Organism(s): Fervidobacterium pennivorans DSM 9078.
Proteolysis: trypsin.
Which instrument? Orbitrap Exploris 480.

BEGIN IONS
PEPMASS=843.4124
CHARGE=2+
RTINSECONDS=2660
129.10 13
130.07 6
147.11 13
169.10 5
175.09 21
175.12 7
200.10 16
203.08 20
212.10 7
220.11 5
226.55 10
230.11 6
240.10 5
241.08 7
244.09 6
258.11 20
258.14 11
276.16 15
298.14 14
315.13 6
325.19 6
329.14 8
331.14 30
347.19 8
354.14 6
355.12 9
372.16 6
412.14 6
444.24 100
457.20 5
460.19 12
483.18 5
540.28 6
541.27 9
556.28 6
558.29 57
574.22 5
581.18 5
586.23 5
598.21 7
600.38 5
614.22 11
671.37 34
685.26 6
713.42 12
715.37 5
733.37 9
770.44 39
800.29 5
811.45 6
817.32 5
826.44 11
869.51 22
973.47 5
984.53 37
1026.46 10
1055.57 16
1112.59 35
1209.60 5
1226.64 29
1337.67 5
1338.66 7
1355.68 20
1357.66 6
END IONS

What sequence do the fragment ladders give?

The neutral mass is 1684.810 Da for the 2+ precursor at m/z 843.4124.

Reading from the C-terminal end, the y series starts at water plus a proton (19.018):
y1 147.11: +128.09 = K
y2 276.16: +129.05 = E
y3 347.19: +71.03 = A
y4 444.24: +97.05 = P
y5 558.29: +114.05 = N
y6 671.37: +113.08 = L/I
y7 770.44: +99.07 = V
y8 869.51: +99.07 = V
y9 984.53: +115.02 = D
y10 1055.57: +71.04 = A
y11 1112.59: +57.02 = G
y12 1226.64: +114.05 = N
y13 1355.68: +129.04 = E
Gap from the last y ion to MH+: 330.14 = a stretch that the mass alone does not identify

b-ion series, N-terminus onward, starting at 1.007 (a proton):
b2 203.08: +202.07 = a gap, perhaps A + M, or D + S
b3 331.14: +128.06 = Q
b4 460.19: +129.05 = E
b5 574.22: +114.03 = N
b(n) 817.32: +243.10 = a gap, perhaps D + Q, or E + N, or G + W

Putting the steps together: [202.07 Da]QENGADVVLNPAEK. This is not a full sequence. Each L may be isoleucine.

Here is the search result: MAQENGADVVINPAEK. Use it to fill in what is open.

MA weighs 202.078, for the gap of 202.07.
The peptide's calculated mass is 1684.809 Da.

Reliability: 0.99
Interpreted peaks: 129.10 is y1-H2O; 147.11 is y1; 169.10 is PA internal; 175.09 is a2; 200.10 is AQ internal; 203.08 is b2; 212.10 is NP internal; 230.11 is QE-CO internal; 240.10 is QE-H2O internal; 244.09 is EN internal; 258.11 is QE internal; 258.14 is y2-H2O; 276.16 is y2; 298.14 is PAE internal; 325.19 is INP internal; 329.14 is AQE internal; 331.14 is b3; 347.19 is y3; 444.24 is y4; 460.19 is b4; 540.28 is y5-H2O; 541.27 is y5-NH3; 558.29 is y5; 574.22 is b5; 614.22 is b6-NH3; 671.37 is y6; 685.26 is b7-NH3; 733.37 is y14-H2O(2+); 770.44 is y7; 800.29 is b8-NH3; 817.32 is b8; 869.51 is y8; 984.53 is y9; 1055.57 is y10; 1112.59 is y11; 1209.60 is y12-NH3; 1226.64 is y12; 1337.67 is y13-H2O; 1338.66 is y13-NH3; 1355.68 is y13